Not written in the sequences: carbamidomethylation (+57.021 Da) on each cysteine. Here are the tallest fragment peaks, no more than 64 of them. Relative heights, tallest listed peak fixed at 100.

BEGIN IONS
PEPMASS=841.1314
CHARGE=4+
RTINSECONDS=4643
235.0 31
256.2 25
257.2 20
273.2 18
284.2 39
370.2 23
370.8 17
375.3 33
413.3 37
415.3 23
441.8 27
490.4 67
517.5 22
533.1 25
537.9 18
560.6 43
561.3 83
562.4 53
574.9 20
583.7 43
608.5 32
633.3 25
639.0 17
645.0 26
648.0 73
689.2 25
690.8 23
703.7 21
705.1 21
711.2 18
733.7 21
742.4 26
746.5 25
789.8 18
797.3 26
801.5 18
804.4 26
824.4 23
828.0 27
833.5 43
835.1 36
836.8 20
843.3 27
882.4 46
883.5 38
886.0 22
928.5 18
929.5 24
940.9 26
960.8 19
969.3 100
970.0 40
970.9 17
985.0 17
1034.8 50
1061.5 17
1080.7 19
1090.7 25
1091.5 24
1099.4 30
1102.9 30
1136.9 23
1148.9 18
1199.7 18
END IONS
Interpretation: HPFPENCPWEMGPEDHLQVDLSNAADTVR (confidence 0.99)
Mods: only the fixed ones
Elemental formula: C145H213N41O48S2
Monoisotopic mass: 3360.4928 Da
Mass error: +1.1 ppm
Cleavages seen: 14 of 28
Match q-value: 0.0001
Order not fixed by the main ion series: H1-P2, F3-E5, N6-C7, P8-W9, P13-L17, Q18-V19, D20-L21, N23-A24, T27-R29
Identified fragments: b2 at 235.0, y2-H2O at 256.2, y3 at 375.3, b7++ at 441.8, y4 at 490.4, y5 at 561.3, b9++ at 583.7, b5 at 608.5, y12++ at 645.0, b10++ at 648.0, y7 at 746.5, y8 at 833.5, precursor-H2O++++ at 836.8, b7 at 882.4, y9-NH3 at 929.5, y17++ at 940.9, y18++ at 969.3, y19++ at 1034.8, y10 at 1061.5, y20++ at 1099.4, b20-H2O++ at 1199.7

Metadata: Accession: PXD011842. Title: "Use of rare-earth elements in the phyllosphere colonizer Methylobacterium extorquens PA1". Organism: Methylorubrum extorquens PA1. The sample: strain: PA1; material: bacterial cells. Protease for the digest: trypsin. Instrument = Orbitrap Fusion; fragmentation = HCD. MS2 resolution: low (0.5 m/z tolerance).